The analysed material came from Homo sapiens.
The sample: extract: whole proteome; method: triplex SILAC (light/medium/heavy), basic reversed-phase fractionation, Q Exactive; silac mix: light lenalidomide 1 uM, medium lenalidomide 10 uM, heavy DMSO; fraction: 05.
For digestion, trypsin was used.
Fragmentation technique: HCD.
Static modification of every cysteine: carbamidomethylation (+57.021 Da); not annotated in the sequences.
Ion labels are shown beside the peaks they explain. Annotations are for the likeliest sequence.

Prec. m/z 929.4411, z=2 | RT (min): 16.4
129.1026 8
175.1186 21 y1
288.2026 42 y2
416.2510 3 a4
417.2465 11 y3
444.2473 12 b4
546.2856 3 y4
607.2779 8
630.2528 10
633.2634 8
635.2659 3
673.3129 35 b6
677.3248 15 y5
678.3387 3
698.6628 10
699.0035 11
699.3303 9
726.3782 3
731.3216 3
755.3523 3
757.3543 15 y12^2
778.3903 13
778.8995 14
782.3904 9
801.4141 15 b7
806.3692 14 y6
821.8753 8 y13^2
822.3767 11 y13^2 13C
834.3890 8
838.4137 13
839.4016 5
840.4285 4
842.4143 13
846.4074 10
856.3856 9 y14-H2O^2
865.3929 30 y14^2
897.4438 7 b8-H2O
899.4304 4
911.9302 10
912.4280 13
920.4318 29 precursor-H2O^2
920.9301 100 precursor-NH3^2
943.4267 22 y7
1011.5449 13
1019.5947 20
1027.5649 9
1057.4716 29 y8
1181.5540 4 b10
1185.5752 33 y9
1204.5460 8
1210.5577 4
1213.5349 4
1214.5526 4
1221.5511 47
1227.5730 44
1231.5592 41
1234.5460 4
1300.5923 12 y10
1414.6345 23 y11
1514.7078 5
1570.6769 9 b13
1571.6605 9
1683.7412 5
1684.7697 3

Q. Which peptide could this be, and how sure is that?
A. KSEVNDKNHEMEEIR
Assignment confidence: confident

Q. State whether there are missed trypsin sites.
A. Missed sites: 2, after K1 and K7.

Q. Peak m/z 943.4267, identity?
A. m/z 943.4267, ion y7, the last 7 residues (HEMEEIR), charge 1+.

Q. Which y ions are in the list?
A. y1, y2, y3, y4, y5, y6, y7, y8, y9, y10, y11, y12, y13 and y14.